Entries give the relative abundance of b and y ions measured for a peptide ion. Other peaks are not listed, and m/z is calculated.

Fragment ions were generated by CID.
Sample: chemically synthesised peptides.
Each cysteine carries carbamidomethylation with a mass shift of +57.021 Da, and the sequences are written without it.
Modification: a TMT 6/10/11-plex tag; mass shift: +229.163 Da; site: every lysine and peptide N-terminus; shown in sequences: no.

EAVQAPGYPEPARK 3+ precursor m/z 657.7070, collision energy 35
350.737 | 58 "y4++"; 359.213 | 23 "b1"; 376.276 | 14 "y1"; 430.250 | 29 "b2";
463.785 | 32 "y6++"; 529.318 | 41 "b3"; 545.316 | 10 "y7++"; 573.827 | 3 "y8++";
603.414 | 1 "y3"; 622.353 | 100 "y9++"; 700.467 | 15 "y4"; 721.901 | 23 "y11++";
728.414 | 63 "b5"; 771.435 | 19 "y12++"; 798.423 | 12 "b13++"; 806.954 | 30 "y13++";
829.509 | 3 "y5"; 882.488 | 16 "b7"; 926.562 | 32 "y6"; 1045.552 | 16 "b8";
1089.625 | 4 "y7"; 1146.647 | 3 "y8"; 1243.700 | 18 "y9"; 1271.647 | 12 "b10";
1314.737 | 3 "y10"

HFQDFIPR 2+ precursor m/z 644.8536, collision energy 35
272.172 | 6 "y2"; 367.229 | 10 "b1"; 379.195 | 4 "b4++"; 385.256 | 2 "y3";
452.729 | 3 "b5++"; 514.298 | 5 "b2"; 532.324 | 100 "y4"; 557.798 | 2 "b7++";
757.383 | 94 "b4"; 775.410 | 5 "y6"; 904.451 | 7 "b5"; 922.478 | 17 "y7";
1017.536 | 20 "b6"; 1114.588 | 5 "b7"

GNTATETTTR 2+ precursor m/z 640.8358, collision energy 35
276.167 | 3 "y2"; 287.192 | 3 "b1"; 304.156 | 1 "y5++"; 354.680 | 4 "y6++";
377.214 | 7 "y3"; 390.198 | 2 "y7++"; 401.235 | 15 "b2"; 478.262 | 78 "y4";
497.744 | 3 "y9++"; 502.282 | 20 "b3"; 573.319 | 31 "b4"; 607.305 | 11 "y5";
674.367 | 26 "b5"; 708.352 | 13 "y6"; 779.389 | 10 "y7"; 803.410 | 100 "b6";
880.437 | 7 "y8"; 904.457 | 31 "b7"; 994.480 | 16 "y9"; 1005.505 | 12 "b8";
1106.553 | 25 "b9"

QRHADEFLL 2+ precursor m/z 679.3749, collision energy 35
245.186 | 1 "y2"; 358.229 | 2 "b1"; 361.717 | 3 "b4++"; 392.254 | 1 "y3";
419.230 | 67 "b5++"; 483.751 | 36 "b6++"; 514.330 | 4 "b2"; 521.297 | 1 "y4";
557.286 | 76 "b7++"; 613.828 | 100 "b8++"; 651.389 | 3 "b3"; 722.426 | 2 "b4";
837.453 | 8 "b5"; 844.420 | 4 "y7"; 966.495 | 2 "b6"; 1000.521 | 3 "y8";
1113.564 | 4 "b7"

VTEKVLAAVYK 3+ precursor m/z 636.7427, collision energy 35
329.239 | 6 "b1"; 376.276 | 14 "y1"; 430.286 | 2 "b2"; 458.797 | 15 "b4++";
508.331 | 38 "b5++"; 539.339 | 41 "y2"; 559.329 | 7 "b3"; 564.873 | 53 "b6++";
600.392 | 100 "b7++"; 675.450 | 13 "y8++"; 685.445 | 46 "b9++"; 709.445 | 28 "y4";
739.971 | 3 "y9++"; 766.976 | 10 "b10++"; 780.482 | 29 "y5"; 790.495 | 30 "y10++";
893.566 | 13 "y6"; 992.634 | 4 "y7"; 1015.655 | 1 "b5"; 1128.739 | 1 "b6";
1199.776 | 1 "b7"; 1270.813 | 1 "b8"; 1369.882 | 1 "b9"

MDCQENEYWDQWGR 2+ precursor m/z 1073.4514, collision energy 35
361.211 | 8 "b1"; 418.220 | 5 "y3"; 476.238 | 65 "b2"; 546.278 | 87 "y4";
627.270 | 2 "y9++"; 636.268 | 11 "b3"; 661.305 | 13 "y5"; 764.327 | 19 "b4";
847.385 | 22 "y6"; 893.369 | 37 "b5"; 1007.412 | 26 "b6"; 1010.448 | 53 "y7";
1136.455 | 58 "b7"; 1139.490 | 11 "y8"; 1253.533 | 39 "y9"; 1299.518 | 45 "b8";
1382.576 | 13 "y10"; 1485.598 | 16 "b9"; 1510.635 | 7 "y11"; 1600.625 | 100 "b10";
1670.665 | 48 "y12"; 1728.683 | 11 "b11"; 1785.692 | 17 "y13"; 1914.762 | 3 "b12";
1971.784 | 7 "b13"

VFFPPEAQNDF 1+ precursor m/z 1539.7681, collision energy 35
476.307 | 7 "b2"; 523.215 | 3 "y4"; 623.375 | 22 "b3"; 720.428 | 3 "b4";
820.347 | 4 "y7"; 917.400 | 100 "y8"; 946.524 | 15 "b6"; 1017.561 | 11 "b7";
1064.468 | 13 "y9"; 1145.619 | 11 "b8"; 1211.537 | 5 "y10"; 1259.662 | 9 "b9";
1374.689 | 50 "b10"